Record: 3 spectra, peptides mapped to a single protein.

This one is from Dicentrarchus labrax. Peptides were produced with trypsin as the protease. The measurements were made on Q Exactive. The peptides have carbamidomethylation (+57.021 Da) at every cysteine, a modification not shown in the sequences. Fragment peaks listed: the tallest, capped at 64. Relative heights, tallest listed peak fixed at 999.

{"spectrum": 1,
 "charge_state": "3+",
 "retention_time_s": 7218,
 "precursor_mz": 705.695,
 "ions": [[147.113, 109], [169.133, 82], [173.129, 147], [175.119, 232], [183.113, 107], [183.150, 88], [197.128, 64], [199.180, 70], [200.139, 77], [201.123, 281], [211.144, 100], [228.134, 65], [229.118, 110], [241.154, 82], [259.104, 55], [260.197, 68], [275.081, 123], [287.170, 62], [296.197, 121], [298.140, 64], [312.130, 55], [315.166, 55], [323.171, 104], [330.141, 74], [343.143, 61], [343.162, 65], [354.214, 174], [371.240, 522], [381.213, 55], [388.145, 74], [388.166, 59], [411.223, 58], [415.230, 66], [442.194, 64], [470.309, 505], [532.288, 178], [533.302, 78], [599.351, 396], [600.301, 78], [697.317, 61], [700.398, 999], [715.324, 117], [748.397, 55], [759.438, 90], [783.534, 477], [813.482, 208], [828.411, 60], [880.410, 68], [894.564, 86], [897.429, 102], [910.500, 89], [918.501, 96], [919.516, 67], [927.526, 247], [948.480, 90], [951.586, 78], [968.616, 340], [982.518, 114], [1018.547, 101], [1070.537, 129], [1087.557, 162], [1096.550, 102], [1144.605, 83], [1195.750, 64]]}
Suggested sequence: ISGNEVDLSLCNLTEVPVR, 99%
Peak annotations: 700.398 y6; 371.240 y3; 470.309 y4; 599.351 y5; 201.123 b2; 927.526 y8; 175.119 y1; 813.482 y7; 354.214 y3-NH3; 1087.557 y9; 173.129 a2; 1070.537 y9-NH3; 275.081 int. CN; 296.197 int. VPV; 715.324 b7; 229.118 int. EV; 183.113 b2-H2O; 897.429 b9-H2O; 910.500 y8-NH3; 169.133 int. VP-CO; 600.301 b6; 200.139 int. NL-CO; 388.145 int. SGNE; 228.134 int. NL; 343.162 int. NEV; 197.128 int. VP; 697.317 b7-H2O; 828.411 b8; 388.166 int. LCN; 259.104 int. SGN

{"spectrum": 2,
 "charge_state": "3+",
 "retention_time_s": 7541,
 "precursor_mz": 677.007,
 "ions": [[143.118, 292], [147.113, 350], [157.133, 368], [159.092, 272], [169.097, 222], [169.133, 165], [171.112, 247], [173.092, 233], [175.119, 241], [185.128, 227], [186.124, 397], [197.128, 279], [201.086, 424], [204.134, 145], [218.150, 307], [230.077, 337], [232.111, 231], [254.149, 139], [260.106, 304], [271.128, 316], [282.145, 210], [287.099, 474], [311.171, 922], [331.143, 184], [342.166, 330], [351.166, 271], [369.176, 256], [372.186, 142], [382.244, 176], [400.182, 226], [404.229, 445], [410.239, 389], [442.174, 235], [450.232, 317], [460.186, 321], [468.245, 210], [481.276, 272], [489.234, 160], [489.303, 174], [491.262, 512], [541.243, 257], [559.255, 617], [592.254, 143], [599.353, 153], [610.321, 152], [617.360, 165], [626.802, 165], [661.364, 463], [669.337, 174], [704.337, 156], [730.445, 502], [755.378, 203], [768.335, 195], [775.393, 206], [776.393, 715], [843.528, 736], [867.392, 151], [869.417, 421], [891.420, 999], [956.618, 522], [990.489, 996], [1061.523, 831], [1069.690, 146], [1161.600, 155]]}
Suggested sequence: EAVCVPVNVAVDDGLSWAK, 99%
Peak annotations: 891.420 y8; 990.489 y9; 311.171 int. PVN; 1061.523 y10; 776.393 y7; 559.255 b5; 491.262 y4; 661.364 y6; 404.229 y3; 201.086 b2; 869.417 b8; 410.239 int. VPVN; 147.113 y1; 460.186 b4; 218.150 y2; 260.106 int. VC; 143.118 int. AV-CO; 197.128 int. VP; 481.276 int. PVNVA; 159.092 immonium W; 541.243 b5-H2O; 171.112 int. AV; 442.174 b4-H2O; 173.092 a2; 232.111 int. VC-CO; 282.145 b3-H2O; 755.378 b7; 331.143 int. AVC; 169.133 int. VP-CO

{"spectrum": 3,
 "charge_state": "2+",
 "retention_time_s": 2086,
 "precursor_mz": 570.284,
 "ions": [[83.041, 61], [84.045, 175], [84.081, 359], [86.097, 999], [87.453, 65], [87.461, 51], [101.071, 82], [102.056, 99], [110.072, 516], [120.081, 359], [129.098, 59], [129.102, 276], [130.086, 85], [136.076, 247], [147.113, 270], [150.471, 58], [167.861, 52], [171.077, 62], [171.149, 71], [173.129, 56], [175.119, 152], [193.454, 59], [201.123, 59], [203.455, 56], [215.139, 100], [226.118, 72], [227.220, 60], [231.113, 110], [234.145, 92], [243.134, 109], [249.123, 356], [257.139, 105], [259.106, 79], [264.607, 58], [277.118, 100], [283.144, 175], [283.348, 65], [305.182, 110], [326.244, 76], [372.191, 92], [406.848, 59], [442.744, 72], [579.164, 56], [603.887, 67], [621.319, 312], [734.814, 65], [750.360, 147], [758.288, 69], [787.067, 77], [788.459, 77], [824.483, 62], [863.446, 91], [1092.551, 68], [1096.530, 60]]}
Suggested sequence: EFLESTQASK, 99%
Peak annotations: 86.097 immonium L/I; 120.081 immonium F; 84.081 immonium K-NH3; 249.123 a2; 621.319 y6; 129.102 y1-H2O; 147.113 y1; 84.045 immonium E-H2O; 750.360 y7; 305.182 y3; 243.134 int. LE; 215.139 int. LE-CO; 277.118 b2; 102.056 a1; 234.145 y2; 372.191 b3-H2O; 863.446 y8; 130.086 y1-NH3; 101.071 immonium Q; 259.106 b2-H2O

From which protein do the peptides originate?
Leucine-rich repeat-containing protein 59 (lrrc59, A0A8P4G9U0).

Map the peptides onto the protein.
ISGNEVDLSLCNLTEVPVR (14-32), EAVCVPVNVAVDDGLSWAK (276-294), EFLESTQASK (313-322).

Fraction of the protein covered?
The covered part amounts to 48 of 323 residues (15%).